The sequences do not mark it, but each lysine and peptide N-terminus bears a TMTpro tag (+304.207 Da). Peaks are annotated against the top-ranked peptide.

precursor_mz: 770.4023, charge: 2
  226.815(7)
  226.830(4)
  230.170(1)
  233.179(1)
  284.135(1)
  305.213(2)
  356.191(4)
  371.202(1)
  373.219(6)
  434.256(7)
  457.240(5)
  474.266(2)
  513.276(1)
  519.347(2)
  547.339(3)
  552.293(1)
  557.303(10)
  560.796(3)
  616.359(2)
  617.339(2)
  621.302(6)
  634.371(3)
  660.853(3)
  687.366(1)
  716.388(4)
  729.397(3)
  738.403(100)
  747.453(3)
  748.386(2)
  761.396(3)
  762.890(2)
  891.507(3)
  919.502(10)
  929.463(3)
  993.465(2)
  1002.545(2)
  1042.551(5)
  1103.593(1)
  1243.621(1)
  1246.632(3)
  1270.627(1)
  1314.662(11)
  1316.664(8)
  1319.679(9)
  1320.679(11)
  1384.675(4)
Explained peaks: 305.21 whole tag, 356.19 y3-NH3, 373.22 y3, 434.26 b1, 457.24 y4-NH3, 474.27 y4, 519.35 a2, 547.34 b2, 557.30 y5-CH4SO, 616.36 b3-H2O, 621.30 y5, 634.37 b3, 738.40 prec-CH4SO 2+, 747.45 b4, 761.40 prec-H2O 2+, 891.51 a6, 919.50 b6, 929.46 y9-CH4SO, 993.47 y9, 1002.55 b7-CH4SO, 1042.55 y10-CH4SO, 1103.59 b8-CH4SO, 1246.63 b9-H2O
Sequences that fit: {"EISIGDM[Oxidation]TPTR": 0.99}
Mods: oxidation on M7 | Molecular formula: C58[13C]7H111N15[15N]2O23S | Calculated monoisotopic mass: 1538.7935 Da | Share of listed intensity explained: 69% | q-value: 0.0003 | Taxon: Bdellovibrio bacteriovorus | Measured neutral mass: 1538.790 Da

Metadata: Taxonomy: Bdellovibrio bacteriovorus HD100. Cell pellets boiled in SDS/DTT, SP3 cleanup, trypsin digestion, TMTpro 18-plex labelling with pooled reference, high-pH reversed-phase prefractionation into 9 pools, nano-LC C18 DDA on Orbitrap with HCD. Recorded for this sample: strain: HD100 and K-12 MG1655; material: cell pellet; genotype: wild type; medium: Ca/HEPES buffer. The protease used was trypsin. Instrument = Orbitrap Fusion Lumos.